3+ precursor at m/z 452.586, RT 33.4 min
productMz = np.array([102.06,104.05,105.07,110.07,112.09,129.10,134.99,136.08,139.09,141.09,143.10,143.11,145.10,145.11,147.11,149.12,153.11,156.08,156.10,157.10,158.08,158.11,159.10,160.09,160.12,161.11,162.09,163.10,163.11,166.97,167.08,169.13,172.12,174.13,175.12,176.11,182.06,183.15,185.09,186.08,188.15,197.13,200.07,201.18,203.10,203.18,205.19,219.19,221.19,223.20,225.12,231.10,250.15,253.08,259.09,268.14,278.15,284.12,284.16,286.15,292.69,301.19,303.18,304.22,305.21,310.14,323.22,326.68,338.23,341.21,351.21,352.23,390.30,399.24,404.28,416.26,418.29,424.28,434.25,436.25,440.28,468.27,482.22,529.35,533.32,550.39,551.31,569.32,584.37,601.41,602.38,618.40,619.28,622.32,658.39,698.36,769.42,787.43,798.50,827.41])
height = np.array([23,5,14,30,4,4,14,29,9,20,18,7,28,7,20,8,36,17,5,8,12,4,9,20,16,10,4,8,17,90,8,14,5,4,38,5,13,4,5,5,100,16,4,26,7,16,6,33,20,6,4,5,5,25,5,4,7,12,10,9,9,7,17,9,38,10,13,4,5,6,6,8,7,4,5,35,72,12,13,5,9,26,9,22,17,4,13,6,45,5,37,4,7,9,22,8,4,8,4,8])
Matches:
  [iTRAQ8plex]-YTEEIIQR (very high, 99%)
Chemical formula: C53[13C]7H98N15[15N]O19 | Calculated monoisotopic mass: 1354.7399 Da | Bonds covered: 7 of 7 | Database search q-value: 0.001 | Order not shown by the fragments: none
Identified fragments:
175.12 y1
416.26 y3
136.08 immonium Y
468.27 b1
102.06 immonium E
658.39 y5
529.35 y4
303.18 y2
551.31 b2-H2O
440.28 a1
286.15 y2-NH3
698.36 b3
787.43 y6
827.41 b4
569.32 b2
399.24 y3-NH3
769.42 y6-H2O
112.09 immonium R-NH3

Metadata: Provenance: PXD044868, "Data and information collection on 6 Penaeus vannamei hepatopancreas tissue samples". Sample organism: Penaeus vannamei. Recorded for this sample: material: hepatopancreas; treatment: white spot syndrome virus infection; time: 12 h post infection. The protease here was trypsin. Analysis was carried out on Q Exactive HF.